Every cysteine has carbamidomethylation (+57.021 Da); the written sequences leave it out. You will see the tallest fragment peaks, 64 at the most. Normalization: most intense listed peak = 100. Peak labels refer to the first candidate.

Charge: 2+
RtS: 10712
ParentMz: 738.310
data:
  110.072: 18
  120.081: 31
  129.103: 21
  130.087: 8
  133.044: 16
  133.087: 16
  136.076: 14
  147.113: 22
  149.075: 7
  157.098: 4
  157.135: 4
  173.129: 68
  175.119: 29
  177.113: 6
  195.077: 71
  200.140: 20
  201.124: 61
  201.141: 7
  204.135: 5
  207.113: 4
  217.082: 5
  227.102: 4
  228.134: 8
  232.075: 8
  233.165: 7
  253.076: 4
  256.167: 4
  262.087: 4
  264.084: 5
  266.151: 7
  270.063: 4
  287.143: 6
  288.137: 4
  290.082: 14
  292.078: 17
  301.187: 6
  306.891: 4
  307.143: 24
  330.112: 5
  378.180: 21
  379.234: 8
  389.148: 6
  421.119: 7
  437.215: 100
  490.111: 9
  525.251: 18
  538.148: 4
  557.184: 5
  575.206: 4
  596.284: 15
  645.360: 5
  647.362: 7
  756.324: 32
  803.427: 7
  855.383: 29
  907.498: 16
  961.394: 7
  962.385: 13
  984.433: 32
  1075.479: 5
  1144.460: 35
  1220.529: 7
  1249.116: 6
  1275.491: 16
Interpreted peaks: 147.11 is y1 +K, 307.14 is y2 +C, 378.18 is y3 +A, 525.25 is y4 +F, 596.28 is y5 +A, 756.32 is y6 +C, 855.38 is y7 +V, 984.43 is y8 +E, 1144.46 is y9 +C, 1275.49 is y10 +M, 201.12 is b2 +SL, 129.10 is y1-H2O, 130.09 is y1-NH3, 173.13 is a2, 232.08 is CA internal, 262.09 is CE-CO internal, 264.08 is MC-CO internal, 290.08 is CE internal, 292.08 is MC internal, 389.15 is CEV internal, 421.12 is MCE internal, 120.08 is Imm-F, 133.04 is Imm-C(cam)
What it could be:
1. SLMCEVCAFACK (very high, 99%)
PTMs: only the fixed ones | Molecular formula: C60H98N16O19S4 | Intensity explained: 52% | Species: Homo sapiens | Order taken from the database: S1-L2

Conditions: Source species: Homo sapiens. Method study testing whether an ultra-tolerant (±500 Da) Sequest database search can assign the many unmatched MS/MS spectra in shotgun proteomics as peptides carrying known or unknown modifications. A deep HEK293T cell proteome dataset, fractionated into 12 fractions each acquired twice, served as test data. The sample: strain: HEK293T; material: cells; method: Q Exactive, data-dependent MS/MS. Proteins were proteolysed with trypsin. Method used for fragmentation: HCD.